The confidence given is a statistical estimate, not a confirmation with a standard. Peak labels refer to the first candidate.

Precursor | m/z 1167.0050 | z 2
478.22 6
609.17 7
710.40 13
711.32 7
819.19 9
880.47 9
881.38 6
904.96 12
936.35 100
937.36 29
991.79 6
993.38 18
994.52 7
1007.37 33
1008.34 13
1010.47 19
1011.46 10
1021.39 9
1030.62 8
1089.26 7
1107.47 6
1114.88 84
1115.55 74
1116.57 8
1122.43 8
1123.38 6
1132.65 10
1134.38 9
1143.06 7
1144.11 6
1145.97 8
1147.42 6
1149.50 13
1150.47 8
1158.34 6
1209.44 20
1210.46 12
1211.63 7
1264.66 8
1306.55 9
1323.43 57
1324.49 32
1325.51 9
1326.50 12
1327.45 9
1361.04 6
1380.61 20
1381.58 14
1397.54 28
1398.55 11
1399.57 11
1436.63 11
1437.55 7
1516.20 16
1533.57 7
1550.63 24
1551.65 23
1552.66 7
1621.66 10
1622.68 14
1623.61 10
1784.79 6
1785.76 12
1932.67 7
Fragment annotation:
  478.22 y4+
  609.17 y5+
  710.40 y6+
  711.32 y6+ isotope
  880.47 b7-NH3+
  881.38 b7-NH3+ isotope
  936.35 y8+
  937.36 y8+ isotope
  993.38 b8-NH3+
  994.52 b8-NH3+ isotope
  1007.37 y9+
  1008.34 y9+ isotope
  1010.47 b8+
  1011.46 b8+ isotope
  1021.39 y18-H2O++
  1030.62 y18++
  1107.47 b9-NH3+
  1122.43 y10+
  1123.38 y10+ isotope
  1209.44 y11+
  1210.46 y11+ isotope
  1306.55 y12-NH3+
  1323.43 y12+
  1324.49 y12+ isotope
  1326.50 b11+
  1327.45 b11+ isotope
  1380.61 b12-NH3+
  1381.58 b12-NH3+ isotope
  1397.54 b12+
  1398.55 b12+ isotope
  1436.63 y13+
  1437.55 y13+ isotope
  1533.57 y14-NH3+
  1550.63 y14+
  1551.65 y14+ isotope
  1621.66 y15+
  1784.79 y16+
Peptide: IC[+57.0215]QFYANINSDAPETMDMGR
Probability: 99%
Close rivals: nothing close
Modified residues: carbamidomethylation on C2
Formula: C97H149N27O34S3
Matched intensity: 62%
Bond coverage: 13 of 19
Observed mass: 2331.995 Da
Residues the ladder does not order: I1-C2, Q3-F4, P13-E14, D17-R20

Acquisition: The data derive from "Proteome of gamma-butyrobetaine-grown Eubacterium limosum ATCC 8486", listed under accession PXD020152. The biological material was derived from Eubacterium limosum. Proteome of Eubacterium limosum grown on gamma-butyrobetaine to identify enzymes for its demethylation. Four biological replicate cultures were analyzed; comparison to lactate-grown cells comes from earlier datasets. Recorded for this sample: strain: ATCC 8486; genome: CP019962.1; material: cells; treatment: gamma-butyrobetaine as growth substrate; dose: 50 mM; medium: defined anaerobic low salt medium. Enzymatic digestion was performed using trypsin. Measured on Orbitrap Fusion. MS2 resolution: low (0.5 m/z tolerance).